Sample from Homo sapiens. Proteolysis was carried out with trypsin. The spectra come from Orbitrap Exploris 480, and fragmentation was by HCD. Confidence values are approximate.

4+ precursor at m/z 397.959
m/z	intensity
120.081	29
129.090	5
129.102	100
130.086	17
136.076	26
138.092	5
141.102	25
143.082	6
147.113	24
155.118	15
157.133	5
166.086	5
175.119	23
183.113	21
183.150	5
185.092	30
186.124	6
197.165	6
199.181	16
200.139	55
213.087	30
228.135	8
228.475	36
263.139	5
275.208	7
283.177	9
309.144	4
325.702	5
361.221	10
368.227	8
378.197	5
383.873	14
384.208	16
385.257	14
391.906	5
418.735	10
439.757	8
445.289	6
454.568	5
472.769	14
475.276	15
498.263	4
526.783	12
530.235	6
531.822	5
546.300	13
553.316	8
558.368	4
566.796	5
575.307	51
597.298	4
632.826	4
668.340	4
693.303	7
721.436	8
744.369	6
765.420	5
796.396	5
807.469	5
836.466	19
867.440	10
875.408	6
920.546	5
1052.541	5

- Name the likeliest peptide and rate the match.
  NLPDPGKAQDFMKK [very strong]

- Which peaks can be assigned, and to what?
  120.08 → immonium F
129.10 → y1-H2O+
130.09 → y1-NH3+
147.11 → y1+
200.14 → a2+
228.14 → b2+
275.21 → y2+
283.18 → PGK internal
383.87 → y10+++
384.21 → y10+++ iso1
454.57 → y12+++
498.26 → y8++
526.78 → y9++
553.32 → y4+
566.80 → y10-NH3++
575.31 → y10++
597.30 → PGKAQD internal
632.83 → y11++
668.34 → y5+
796.40 → y6+
867.44 → y7+
1052.54 → y9+

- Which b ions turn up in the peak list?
  b2.

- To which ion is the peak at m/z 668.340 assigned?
  Identity of m/z 668.340: y5+ - the last 5 residues (DFMKK), charge 1+.

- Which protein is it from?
  Sister chromatid cohesion protein PDS5 homolog B (PDS5B, Q9NTI5), residues 535 to 548.

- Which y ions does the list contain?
  y1, y2, y4, y5, y6, y7, y8, y9, y10, y11 and y12.